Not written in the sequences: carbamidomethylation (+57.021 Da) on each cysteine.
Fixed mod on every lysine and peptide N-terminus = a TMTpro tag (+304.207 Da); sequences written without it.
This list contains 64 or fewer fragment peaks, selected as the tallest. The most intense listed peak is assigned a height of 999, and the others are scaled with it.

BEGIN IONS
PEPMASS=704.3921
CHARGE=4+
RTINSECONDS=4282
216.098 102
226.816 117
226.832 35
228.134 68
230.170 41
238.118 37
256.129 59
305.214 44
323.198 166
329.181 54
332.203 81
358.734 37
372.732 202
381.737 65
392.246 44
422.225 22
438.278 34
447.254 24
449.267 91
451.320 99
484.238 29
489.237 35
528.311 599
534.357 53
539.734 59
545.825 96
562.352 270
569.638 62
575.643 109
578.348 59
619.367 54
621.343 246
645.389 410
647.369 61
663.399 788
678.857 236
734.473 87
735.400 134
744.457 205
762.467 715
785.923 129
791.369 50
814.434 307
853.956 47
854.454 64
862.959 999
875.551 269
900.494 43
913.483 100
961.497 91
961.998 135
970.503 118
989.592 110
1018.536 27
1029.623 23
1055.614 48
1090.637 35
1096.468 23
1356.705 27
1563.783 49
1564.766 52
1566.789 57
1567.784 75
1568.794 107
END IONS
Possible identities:
1) SGLTVLNTPGTIDADYRGEVK: firm
Chemical formula: C111[13C]14H206N28[15N]4O40 | Calculated monoisotopic mass: 2813.5420 Da | Precursor mass error: -1.0 ppm | Intensity explained: 80% | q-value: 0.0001 | Source protein: Deoxyuridine 5'-triphosphate nucleotidohydrolase (dut, P61906) | Organism: Bdellovibrio bacteriovorus | Order taken from the database: A14-D15, Y16-V20
Matched peaks: 451.32 y1 | 1055.61 y6 | 528.31 y6^2 | 621.34 y8^2 | 1356.71 y9 | 678.86 y9^2 | 735.40 y10^2 | 785.92 y11^2 | 814.43 y12^2 | 862.96 y13^2 | 575.64 y13^3 | 913.48 y14^2 | 970.50 y15^2 | 392.25 b1 | 449.27 b2 | 562.35 b3 | 663.40 b4 | 762.47 b5 | 875.55 b6 | 989.59 b7 | 1090.64 b8 | 853.96 y13-18^2 | 854.45 y13-17^2 | 961.50 y15-18^2 | 962.00 y15-17^2 | 1018.54 y16-17^2 | 645.39 b4-18 | 744.46 b5-18 | 534.36 a3 | 734.47 a5 | 216.10 internal NT | 228.13 internal LN | 238.12 internal TPG-18 | 256.13 internal TPG | 329.18 internal LNT | 484.24 internal PGTID | 305.21 cleaved tag

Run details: organism=Bdellovibrio bacteriovorus HD100. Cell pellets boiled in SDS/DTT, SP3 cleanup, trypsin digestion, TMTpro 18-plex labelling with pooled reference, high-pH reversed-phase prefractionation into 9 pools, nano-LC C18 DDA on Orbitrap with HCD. Sample details: strain: HD100 and K-12 MG1655; material: cell pellet; genotype: wild type; medium: Ca/HEPES buffer. Digest: trypsin. Instrument | Orbitrap Fusion Lumos.